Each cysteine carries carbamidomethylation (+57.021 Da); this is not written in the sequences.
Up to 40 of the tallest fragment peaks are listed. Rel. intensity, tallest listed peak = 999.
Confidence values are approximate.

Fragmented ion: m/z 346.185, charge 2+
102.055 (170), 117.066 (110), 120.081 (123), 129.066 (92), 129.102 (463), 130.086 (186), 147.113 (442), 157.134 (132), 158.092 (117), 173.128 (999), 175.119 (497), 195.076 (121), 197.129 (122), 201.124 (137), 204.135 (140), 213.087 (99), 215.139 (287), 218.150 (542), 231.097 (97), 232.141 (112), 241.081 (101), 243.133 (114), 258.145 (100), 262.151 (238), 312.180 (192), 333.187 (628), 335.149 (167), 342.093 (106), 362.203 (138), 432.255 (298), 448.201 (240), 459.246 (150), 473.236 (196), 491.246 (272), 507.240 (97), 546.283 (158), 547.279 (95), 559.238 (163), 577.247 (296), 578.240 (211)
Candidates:
1. SLSEGAK (prob. 0.35)
Ion assignments:
102.055 170 imm E
117.066 110 unassigned
120.081 123 unassigned
129.066 92 unassigned
129.102 463 y1-H2O
130.086 186 y1-NH3
147.113 442 y1
157.134 132 unassigned
158.092 117 unassigned
173.128 999 a2
175.119 497 unassigned
195.076 121 unassigned
197.129 122 unassigned
201.124 137 b2
204.135 140 unassigned
213.087 99 unassigned
215.139 287 unassigned
218.150 542 y2
231.097 97 unassigned
232.141 112 unassigned
241.081 101 unassigned
243.133 114 unassigned
258.145 100 y3-NH3
262.151 238 unassigned
312.180 192 unassigned
333.187 628 unassigned
335.149 167 unassigned
342.093 106 unassigned
362.203 138 unassigned
432.255 298 unassigned
448.201 240 unassigned
459.246 150 unassigned
473.236 196 y5-H2O
491.246 272 y5
507.240 97 unassigned
546.283 158 unassigned
547.279 95 unassigned
559.238 163 unassigned
577.247 296 unassigned
578.240 211 unassigned

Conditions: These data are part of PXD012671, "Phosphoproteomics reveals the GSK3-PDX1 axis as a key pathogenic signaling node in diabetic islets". Species in the dataset: Homo sapiens and Mus musculus. Proteolysis was carried out with trypsin. Run on Q Exactive, fragmented with HCD.